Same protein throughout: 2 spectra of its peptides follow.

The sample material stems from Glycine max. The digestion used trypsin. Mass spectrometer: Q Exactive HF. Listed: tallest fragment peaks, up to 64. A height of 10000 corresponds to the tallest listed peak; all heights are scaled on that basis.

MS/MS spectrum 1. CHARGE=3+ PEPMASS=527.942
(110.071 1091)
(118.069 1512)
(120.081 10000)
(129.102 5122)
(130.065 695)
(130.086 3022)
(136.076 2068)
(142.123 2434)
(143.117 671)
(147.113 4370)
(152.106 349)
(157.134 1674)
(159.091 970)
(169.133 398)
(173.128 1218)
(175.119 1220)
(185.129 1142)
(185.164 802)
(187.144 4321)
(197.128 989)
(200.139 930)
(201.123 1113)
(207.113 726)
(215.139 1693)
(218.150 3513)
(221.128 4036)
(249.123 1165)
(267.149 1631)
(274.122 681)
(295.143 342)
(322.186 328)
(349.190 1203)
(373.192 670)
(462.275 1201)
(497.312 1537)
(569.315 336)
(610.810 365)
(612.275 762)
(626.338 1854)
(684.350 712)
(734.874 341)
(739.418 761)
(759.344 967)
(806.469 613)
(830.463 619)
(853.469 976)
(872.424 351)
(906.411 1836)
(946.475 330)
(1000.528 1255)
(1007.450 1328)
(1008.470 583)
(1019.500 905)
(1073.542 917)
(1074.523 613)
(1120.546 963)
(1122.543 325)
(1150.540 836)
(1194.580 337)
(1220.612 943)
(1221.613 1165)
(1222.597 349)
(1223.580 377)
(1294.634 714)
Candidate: ITFFQDRPDIMAK - 0.99
Interpreted peaks:
(110.071 1091) ?
(118.069 1512) ?
(120.081 10000) F immonium
(129.102 5122) y(1)-H2O
(130.065 695) ?
(130.086 3022) y(1)-NH3
(136.076 2068) ?
(142.123 2434) ?
(143.117 671) ?
(147.113 4370) y(1)
(152.106 349) ?
(157.134 1674) ?
(159.091 970) ?
(169.133 398) ?
(173.128 1218) ?
(175.119 1220) ?
(185.129 1142) ?
(185.164 802) ?
(187.144 4321) a(2)
(197.128 989) b(2)-H2O
(200.139 930) y(2)-H2O
(201.123 1113) y(2)-NH3
(207.113 726) ?
(215.139 1693) b(2)
(218.150 3513) y(2)
(221.128 4036) TF-CO internal
(249.123 1165) TF internal
(267.149 1631) FF-CO internal
(274.122 681) ?
(295.143 342) FF internal
(322.186 328) ?
(349.190 1203) y(3)
(373.192 670) ?
(462.275 1201) y(4)
(497.312 1537) ?
(569.315 336) ?
(610.810 365) y(10)²⁺
(612.275 762) ?
(626.338 1854) ?
(684.350 712) y(11)²⁺
(734.874 341) y(12)²⁺
(739.418 761) ?
(759.344 967) ?
(806.469 613) ?
(830.463 619) y(7)
(853.469 976) ?
(872.424 351) ?
(906.411 1836) ?
(946.475 330) ?
(1000.528 1255) ?
(1007.450 1328) ?
(1008.470 583) ?
(1019.500 905) ?
(1073.542 917) y(9)
(1074.523 613) ?
(1120.546 963) b(9)
(1122.543 325) ?
(1150.540 836) ?
(1194.580 337) ?
(1220.612 943) y(10)
(1221.613 1165) y(10) 13C
(1222.597 349) ?
(1223.580 377) ?
(1294.634 714) ?

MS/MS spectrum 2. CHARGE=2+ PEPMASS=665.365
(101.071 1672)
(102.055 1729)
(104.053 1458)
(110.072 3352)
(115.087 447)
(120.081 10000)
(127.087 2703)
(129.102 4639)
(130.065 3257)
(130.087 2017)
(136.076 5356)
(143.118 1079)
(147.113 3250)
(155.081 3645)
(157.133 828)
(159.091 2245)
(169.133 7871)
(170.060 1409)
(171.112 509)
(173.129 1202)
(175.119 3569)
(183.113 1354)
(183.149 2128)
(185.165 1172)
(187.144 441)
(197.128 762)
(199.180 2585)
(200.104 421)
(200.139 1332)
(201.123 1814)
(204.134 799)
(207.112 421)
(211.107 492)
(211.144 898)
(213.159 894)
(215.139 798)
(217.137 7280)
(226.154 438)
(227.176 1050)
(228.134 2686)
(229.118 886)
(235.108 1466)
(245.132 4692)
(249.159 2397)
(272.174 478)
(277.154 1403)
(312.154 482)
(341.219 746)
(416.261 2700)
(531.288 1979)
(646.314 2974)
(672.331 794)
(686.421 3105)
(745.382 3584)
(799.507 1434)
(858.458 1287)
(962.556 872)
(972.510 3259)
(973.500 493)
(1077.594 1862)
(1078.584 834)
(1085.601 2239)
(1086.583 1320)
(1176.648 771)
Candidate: LMLNLVDDLQR - 0.99
Interpreted peaks:
(101.071 1672) Q immonium
(102.055 1729) ?
(104.053 1458) M immonium
(110.072 3352) ?
(115.087 447) ?
(120.081 10000) ?
(127.087 2703) ?
(129.102 4639) ?
(130.065 3257) ?
(130.087 2017) ?
(136.076 5356) ?
(143.118 1079) ?
(147.113 3250) ?
(155.081 3645) ?
(157.133 828) ?
(159.091 2245) ?
(169.133 7871) ?
(170.060 1409) ?
(171.112 509) ?
(173.129 1202) ?
(175.119 3569) y(1)
(183.113 1354) ?
(183.149 2128) ?
(185.165 1172) ?
(187.144 441) ?
(197.128 762) ?
(199.180 2585) ?
(200.104 421) ?
(200.139 1332) ?
(201.123 1814) ?
(204.134 799) ?
(207.112 421) ?
(211.107 492) ?
(211.144 898) ?
(213.159 894) ?
(215.139 798) ?
(217.137 7280) a(2)
(226.154 438) ?
(227.176 1050) ?
(228.134 2686) ?
(229.118 886) ?
(235.108 1466) ?
(245.132 4692) b(2)
(249.159 2397) ?
(272.174 478) ?
(277.154 1403) ?
(312.154 482) ?
(341.219 746) LNL internal
(416.261 2700) y(3)
(531.288 1979) y(4)
(646.314 2974) y(5)
(672.331 794) ?
(686.421 3105) ?
(745.382 3584) y(6)
(799.507 1434) ?
(858.458 1287) y(7)
(962.556 872) ?
(972.510 3259) y(8)
(973.500 493) ?
(1077.594 1862) ?
(1078.584 834) ?
(1085.601 2239) y(9)
(1086.583 1320) ?
(1176.648 771) ?

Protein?
Puromycin-sensitive aminopeptidase (GLYMA_08G015900, A0A0R0IPA5).

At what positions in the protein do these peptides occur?
ITFFQDRPDIMAK (183-195), LMLNLVDDLQR (626-636).

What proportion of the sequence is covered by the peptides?
They cover 3% of the protein, 24 of its 913 residues.